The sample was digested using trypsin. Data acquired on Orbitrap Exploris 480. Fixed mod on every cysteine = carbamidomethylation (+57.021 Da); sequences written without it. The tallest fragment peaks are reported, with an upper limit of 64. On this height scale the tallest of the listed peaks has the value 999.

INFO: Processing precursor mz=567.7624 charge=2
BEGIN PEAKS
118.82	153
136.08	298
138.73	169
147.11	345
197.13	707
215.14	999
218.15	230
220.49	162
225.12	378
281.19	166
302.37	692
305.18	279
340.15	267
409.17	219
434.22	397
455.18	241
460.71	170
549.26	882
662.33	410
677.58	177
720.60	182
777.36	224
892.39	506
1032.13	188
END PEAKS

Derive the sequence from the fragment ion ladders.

The precursor ion at m/z 567.7624 carries charge 2+, so its neutral mass is 1133.510 Da.

y series, C-terminal residue first, counted from water plus a proton (19.018):
y1 147.11: +128.09 = K
y2 218.15: +71.04 = A
y3 305.18: +87.03 = S
y4 434.22: +129.04 = E
y5 549.26: +115.04 = D
y6 662.33: +113.07 = L/I
y7 777.36: +115.03 = D
y8 892.39: +115.03 = D
MH+ exceeds the last y ion by 242.13, corresponding to a gap (could be E + L/I, or K + N, in either order)

These steps get as far as [242.13 Da]DDLDESAK, leaving the gaps open. I and L are not distinguished.

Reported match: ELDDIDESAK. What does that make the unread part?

The gap of 242.13 is EL, calculated 242.127.
The whole peptide comes to 1133.509 Da, against 1133.510 measured.

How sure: 0.99
Marked peaks:
147.11,y1
215.14,a2
218.15,y2
225.12,b2-H2O
305.18,y3
340.15,b3-H2O
434.22,y4
455.18,b4-H2O
549.26,y5
662.33,y6
777.36,y7
892.39,y8